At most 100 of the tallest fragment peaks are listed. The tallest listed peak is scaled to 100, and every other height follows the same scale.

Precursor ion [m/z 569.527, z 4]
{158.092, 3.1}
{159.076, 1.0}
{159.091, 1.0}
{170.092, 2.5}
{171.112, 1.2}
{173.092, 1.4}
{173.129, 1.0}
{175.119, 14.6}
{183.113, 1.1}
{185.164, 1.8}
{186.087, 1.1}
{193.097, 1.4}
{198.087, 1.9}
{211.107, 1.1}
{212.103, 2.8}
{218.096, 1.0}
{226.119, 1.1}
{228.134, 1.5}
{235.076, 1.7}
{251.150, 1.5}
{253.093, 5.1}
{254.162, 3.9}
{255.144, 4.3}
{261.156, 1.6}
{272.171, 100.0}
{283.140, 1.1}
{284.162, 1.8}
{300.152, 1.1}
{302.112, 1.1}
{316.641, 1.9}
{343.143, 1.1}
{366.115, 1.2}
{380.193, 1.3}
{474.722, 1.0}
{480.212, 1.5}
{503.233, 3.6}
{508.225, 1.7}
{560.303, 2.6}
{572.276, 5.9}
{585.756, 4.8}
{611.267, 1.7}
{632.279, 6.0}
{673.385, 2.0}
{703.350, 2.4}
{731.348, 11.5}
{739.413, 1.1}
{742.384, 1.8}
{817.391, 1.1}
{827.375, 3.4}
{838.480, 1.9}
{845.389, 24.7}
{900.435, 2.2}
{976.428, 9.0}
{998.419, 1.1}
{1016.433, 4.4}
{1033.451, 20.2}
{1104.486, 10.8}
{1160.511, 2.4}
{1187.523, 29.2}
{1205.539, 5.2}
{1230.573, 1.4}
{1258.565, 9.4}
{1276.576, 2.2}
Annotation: 158.092 is y1-NH3, 159.076 is internal GT, 171.112 is internal AV, 173.092 is internal AT, 175.119 is y1, 186.087 is internal NA, 228.134 is internal LN, 251.150 is internal HL, 253.093 is b2, 254.162 is y2-H2O, 255.144 is y2-NH3, 272.171 is y2, 316.641 is b5(2+), 380.193 is internal LHE, 503.233 is b4, 508.225 is b9-H2O(2+), 572.276 is y5, 632.279 is b5, 703.350 is a6, 731.348 is b6, 742.384 is y7, 817.391 is a7, 827.375 is b7-H2O, 845.389 is b7, 900.435 is b18-H2O(2+), 976.428 is b8, 1016.433 is b9-NH3, 1033.451 is b9, 1104.486 is b10, 1187.523 is b11-H2O, 1205.539 is b11, 1258.565 is b12-H2O, 1276.576 is b12
Best hit: DHLHEVNMGATAVGTGLNADPR
Posterior probability: 0.99
Mods: none | Chemical formula: C94H151N31O33S | Monoisotopic mass: 2274.0811 Da | Intensity explained: 86% | Backbone bonds with an ion: 14 of 21 | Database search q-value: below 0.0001 | Protein: Aspartate ammonia-lyase (aspA, A0A0B6AE45) | Protein's organism: Priestia megaterium | Precursor neutral mass: 2274.079 Da

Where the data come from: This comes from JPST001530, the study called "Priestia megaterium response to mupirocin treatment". Sample from Priestia megaterium NBRC 15308 = ATCC 14581. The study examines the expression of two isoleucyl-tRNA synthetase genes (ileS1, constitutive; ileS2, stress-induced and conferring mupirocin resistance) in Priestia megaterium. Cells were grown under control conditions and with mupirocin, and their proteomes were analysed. The sample: strain: NBRC 15308 (ATCC 14581). The peptides come from proteins digested with trypsin. Measured on Q Exactive.